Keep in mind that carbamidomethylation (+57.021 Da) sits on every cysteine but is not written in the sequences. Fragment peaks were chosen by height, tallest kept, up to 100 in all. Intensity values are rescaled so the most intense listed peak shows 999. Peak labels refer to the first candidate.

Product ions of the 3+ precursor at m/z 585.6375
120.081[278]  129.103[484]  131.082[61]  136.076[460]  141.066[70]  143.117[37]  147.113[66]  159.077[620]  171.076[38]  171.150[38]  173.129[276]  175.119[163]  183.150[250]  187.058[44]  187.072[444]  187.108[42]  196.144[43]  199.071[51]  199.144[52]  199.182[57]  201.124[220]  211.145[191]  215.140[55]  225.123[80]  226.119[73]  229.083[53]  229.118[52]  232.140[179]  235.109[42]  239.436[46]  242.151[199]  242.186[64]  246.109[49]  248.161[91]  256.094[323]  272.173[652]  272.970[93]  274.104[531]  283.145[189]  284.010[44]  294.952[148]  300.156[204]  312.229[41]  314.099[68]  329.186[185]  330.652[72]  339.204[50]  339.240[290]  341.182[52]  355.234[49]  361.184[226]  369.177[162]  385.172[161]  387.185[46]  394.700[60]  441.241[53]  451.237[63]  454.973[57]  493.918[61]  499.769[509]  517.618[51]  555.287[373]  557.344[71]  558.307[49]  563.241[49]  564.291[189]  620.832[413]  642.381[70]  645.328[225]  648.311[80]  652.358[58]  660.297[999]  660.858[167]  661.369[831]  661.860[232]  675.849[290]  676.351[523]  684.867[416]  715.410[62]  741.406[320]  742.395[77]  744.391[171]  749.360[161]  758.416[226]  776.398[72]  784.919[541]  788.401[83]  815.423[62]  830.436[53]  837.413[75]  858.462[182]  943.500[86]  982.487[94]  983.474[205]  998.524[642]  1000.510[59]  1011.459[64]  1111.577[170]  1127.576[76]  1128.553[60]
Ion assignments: 660.297 [y6] | 998.524 [y9] | 159.077 [a2] | 784.919 [y14++] | 274.104 [b3] | 676.351 [y12-NH3++] | 499.769 [y9++] | 187.072 [b2] | 684.867 [y12++] | 620.832 [y11++] | 555.287 [y10-H2O++] | 256.094 [b3-H2O] | 741.406 [y13++] | 339.240 [int. PLK] | 675.849 [y12-H2O++] | 173.129 [int. SL-CO] | 183.150 [int. PL-CO] | 361.184 [y3] | 201.124 [int. SL] | 242.151 [int. LQ] | 211.145 [int. PL] | 564.291 [y10++] | 232.140 [y2] | 175.119 [y1] | 369.177 [b4-H2O] | 788.401 [y7] | 1127.576 [y10] | 837.413 [b8-NH3] | 776.398 [y14-NH3++] | 330.652 [y6++] | 242.186 [int. LK] | 451.237 [y8++] | 394.700 [y7++] | 246.109 [a3] | 355.234 [int. LQI] | 563.241 [y5] | 387.185 [b4]
Top hit: DASLQIEPLKPSDEGR 0.99
Elemental formula: C74H123N21O28; Calculated mass: 1753.8846 Da; Bonds covered: 13 of 15; Protein: CXADR-like membrane protein (CLMP, Q9H6B4); Precursor neutral mass: 1753.891 Da; Order not shown by the fragments: D1-A2, S12-D13

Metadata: This sample is of Homo sapiens origin. These are HCD spectra.